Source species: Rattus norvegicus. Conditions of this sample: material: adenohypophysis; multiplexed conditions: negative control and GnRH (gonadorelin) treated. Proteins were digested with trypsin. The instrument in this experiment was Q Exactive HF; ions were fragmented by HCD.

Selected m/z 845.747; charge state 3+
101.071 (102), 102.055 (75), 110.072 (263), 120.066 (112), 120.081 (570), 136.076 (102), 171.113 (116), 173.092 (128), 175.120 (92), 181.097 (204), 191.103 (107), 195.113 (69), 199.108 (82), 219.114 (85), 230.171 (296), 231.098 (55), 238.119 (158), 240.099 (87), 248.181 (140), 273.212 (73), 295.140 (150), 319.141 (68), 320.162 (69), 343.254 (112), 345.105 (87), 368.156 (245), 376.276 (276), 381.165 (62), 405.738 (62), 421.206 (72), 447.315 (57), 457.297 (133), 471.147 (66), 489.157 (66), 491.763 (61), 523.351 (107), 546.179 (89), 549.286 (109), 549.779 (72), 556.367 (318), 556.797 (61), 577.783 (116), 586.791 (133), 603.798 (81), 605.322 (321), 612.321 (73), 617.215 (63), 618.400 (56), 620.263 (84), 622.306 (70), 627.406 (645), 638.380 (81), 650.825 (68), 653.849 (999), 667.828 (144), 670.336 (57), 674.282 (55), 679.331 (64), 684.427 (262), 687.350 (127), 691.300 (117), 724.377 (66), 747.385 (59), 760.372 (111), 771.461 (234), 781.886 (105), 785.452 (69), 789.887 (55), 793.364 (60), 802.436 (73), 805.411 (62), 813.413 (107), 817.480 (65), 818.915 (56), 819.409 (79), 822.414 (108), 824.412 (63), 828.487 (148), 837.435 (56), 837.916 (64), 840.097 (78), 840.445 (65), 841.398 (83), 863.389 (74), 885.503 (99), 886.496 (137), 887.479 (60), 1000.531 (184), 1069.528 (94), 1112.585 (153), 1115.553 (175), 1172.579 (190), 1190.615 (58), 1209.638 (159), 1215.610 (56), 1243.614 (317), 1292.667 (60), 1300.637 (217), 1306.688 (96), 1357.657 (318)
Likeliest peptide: (+229.16)-LNVAGSGGDDGAGGPTVAATEGNFAT
Posterior probability: 0.99
Also possible: none
Modifications: a TMT 6/10/11-plex tag on the N-terminus | Calculated mass: 2534.2088 Da | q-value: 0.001 | Protein's organism: Rattus norvegicus | Measured neutral mass: 2534.219 Da | Stretches of unproven order: P15-F24
Annotation:
y1-H2O 102.055
y1 120.066
Imm-F 120.081
y2-H2O 173.092
y2 191.103
tag ion 230.171
internal GNF 319.141
y3-H2O 320.162
b1 343.254
internal GGDD 345.105
b2 457.297
b3 556.367
b4 627.406
b5 684.427
b6 771.461
b7 828.487
y9-H2O 863.389
b8 885.503
b9 1000.531
b10 1115.553
b11 1172.579
b12 1243.614
b13 1300.637
b14 1357.657